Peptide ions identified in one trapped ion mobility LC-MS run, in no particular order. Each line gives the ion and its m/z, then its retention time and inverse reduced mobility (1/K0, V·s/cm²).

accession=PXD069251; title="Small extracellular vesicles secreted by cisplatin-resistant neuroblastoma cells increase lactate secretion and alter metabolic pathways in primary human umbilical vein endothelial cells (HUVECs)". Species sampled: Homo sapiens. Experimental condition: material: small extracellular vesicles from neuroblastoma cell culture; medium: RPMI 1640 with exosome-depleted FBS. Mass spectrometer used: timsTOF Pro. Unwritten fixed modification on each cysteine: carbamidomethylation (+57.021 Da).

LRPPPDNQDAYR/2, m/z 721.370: 12.8 min, 1/K0 0.979
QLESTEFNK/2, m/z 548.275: 15.1 min, 1/K0 0.858
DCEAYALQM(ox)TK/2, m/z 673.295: 18.8 min, 1/K0 0.953
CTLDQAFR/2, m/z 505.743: 21.7 min, 1/K0 0.835
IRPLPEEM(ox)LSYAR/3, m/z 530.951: 24.9 min, 1/K0 0.802
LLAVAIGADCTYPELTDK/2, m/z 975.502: 41.7 min, 1/K0 1.155
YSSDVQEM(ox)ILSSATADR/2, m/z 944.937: 31.6 min, 1/K0 1.127
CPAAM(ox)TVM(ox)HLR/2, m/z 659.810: 11.9 min, 1/K0 0.966
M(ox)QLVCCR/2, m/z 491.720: 11.4 min, 1/K0 0.820
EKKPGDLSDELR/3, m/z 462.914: 13.7 min, 1/K0 0.725
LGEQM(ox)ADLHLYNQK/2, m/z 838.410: 21.7 min, 1/K0 1.089
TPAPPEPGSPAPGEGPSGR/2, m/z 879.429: 18.0 min, 1/K0 1.047
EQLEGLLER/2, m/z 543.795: 29.9 min, 1/K0 0.864
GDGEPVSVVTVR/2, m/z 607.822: 23.4 min, 1/K0 0.897
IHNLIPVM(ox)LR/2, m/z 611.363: 30.4 min, 1/K0 0.898
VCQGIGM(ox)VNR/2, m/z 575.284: 12.6 min, 1/K0 0.872
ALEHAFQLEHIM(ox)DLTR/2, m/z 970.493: 32.4 min, 1/K0 1.190
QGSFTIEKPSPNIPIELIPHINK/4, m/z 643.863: 42.4 min, 1/K0 0.936
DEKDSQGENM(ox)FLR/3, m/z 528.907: 17.2 min, 1/K0 0.775
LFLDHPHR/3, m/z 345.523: 12.9 min, 1/K0 0.692
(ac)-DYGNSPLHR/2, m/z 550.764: 15.9 min, 1/K0 0.859
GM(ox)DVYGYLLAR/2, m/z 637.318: 36.2 min, 1/K0 0.932
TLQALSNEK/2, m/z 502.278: 14.1 min, 1/K0 0.844
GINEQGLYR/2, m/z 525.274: 17.9 min, 1/K0 0.844
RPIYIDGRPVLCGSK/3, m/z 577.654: 20.9 min, 1/K0 0.864
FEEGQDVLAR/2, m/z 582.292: 21.8 min, 1/K0 0.885
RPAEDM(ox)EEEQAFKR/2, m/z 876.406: 10.7 min, 1/K0 1.056
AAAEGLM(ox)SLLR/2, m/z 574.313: 33.6 min, 1/K0 0.876
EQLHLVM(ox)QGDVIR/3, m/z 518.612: 25.0 min, 1/K0 0.793
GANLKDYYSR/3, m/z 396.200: 14.7 min, 1/K0 0.708
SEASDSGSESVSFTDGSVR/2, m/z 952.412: 22.7 min, 1/K0 1.079
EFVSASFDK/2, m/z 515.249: 23.9 min, 1/K0 0.840
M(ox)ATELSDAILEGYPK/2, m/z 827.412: 37.7 min, 1/K0 1.053
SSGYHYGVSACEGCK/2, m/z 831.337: 12.2 min, 1/K0 1.026
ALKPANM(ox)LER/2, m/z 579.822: 11.3 min, 1/K0 0.913
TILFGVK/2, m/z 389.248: 29.5 min, 1/K0 0.736